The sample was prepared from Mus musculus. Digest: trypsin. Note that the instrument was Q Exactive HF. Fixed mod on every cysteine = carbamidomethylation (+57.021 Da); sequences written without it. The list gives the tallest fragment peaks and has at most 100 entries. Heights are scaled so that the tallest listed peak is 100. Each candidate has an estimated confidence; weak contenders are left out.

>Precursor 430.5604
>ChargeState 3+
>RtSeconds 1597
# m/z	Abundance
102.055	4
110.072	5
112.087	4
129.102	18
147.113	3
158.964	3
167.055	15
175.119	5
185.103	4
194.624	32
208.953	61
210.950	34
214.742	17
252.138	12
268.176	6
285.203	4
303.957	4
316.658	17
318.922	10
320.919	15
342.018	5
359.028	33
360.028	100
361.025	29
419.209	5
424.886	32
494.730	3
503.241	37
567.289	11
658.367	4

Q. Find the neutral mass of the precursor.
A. From (m/z − 1.00728) × 3 we get 1288.659 Da.

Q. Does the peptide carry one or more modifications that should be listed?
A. Yes - deamidation on N7.

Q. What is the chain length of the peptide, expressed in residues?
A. Number of residues: 10.

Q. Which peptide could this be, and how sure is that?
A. KRPFEEN(deam)RGR [0.98]

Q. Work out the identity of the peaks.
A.
ion	m/z
y1	175.119
y3^2	194.624
y4^2	252.138
y5^2	316.658
y8^2	503.241
b2	285.203
b5	658.367
y8-NH3^2	494.730
b2-NH3	268.176
precursor-NH3^3	424.886
imm(E)	102.055
imm(R-NH3)	112.087

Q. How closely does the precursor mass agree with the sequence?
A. m/z calculated: 430.5618. Resulting error: -3.3 ppm.

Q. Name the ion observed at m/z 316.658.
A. Assignment for m/z 316.658: y5^2, i.e. the last 5 residues (ENRGR), charge 2+.

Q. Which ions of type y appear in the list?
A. y1, y3, y4, y5 and y8.